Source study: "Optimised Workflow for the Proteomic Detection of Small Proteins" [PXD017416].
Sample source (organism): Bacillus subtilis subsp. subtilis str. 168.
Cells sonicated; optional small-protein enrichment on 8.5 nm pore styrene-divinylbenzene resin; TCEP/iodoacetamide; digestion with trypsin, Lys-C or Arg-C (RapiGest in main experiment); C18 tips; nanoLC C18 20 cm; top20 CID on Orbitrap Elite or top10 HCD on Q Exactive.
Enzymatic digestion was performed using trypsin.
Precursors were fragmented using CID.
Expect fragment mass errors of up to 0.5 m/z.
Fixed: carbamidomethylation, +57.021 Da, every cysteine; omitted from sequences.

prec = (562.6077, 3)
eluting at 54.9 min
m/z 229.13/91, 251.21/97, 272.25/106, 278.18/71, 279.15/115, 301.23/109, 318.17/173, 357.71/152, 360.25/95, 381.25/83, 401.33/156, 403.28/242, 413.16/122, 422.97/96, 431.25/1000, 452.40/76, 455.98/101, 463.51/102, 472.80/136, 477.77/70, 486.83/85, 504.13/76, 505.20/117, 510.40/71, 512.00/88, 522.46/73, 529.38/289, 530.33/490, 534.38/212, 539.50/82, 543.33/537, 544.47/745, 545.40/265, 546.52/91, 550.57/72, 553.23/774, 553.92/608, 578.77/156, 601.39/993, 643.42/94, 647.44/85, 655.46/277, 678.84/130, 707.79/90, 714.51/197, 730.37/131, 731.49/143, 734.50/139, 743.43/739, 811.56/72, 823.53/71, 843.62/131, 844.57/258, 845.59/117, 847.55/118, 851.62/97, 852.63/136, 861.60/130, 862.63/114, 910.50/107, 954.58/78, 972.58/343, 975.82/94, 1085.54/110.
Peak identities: 272.25 is y2; 401.33 is y3; 530.33 is y4; 601.39 is y5; 301.23 is y5(2+); 714.51 is y6; 678.84 is y12(2+); 743.43 is y13(2+); 972.58 is b9; 486.83 is b9(2+); 1085.54 is b10; 543.33 is b10(2+); 643.42 is b12(2+); 954.58 is b9-H2O; 477.77 is b9-H2O(2+); 534.38 is b10-H2O(2+)
Suggested sequence: TVEGHVEGYIAEEPR
How sure: almost certain, 99%
Mods: none; Formula: C73H112N20O26; From protein: dITP/XTP pyrophosphatase (ysnA, P94558); Precursor neutral mass: 1684.801 Da; Order not fixed by the main ion series: T1-V2, G4-Y9, P14-R15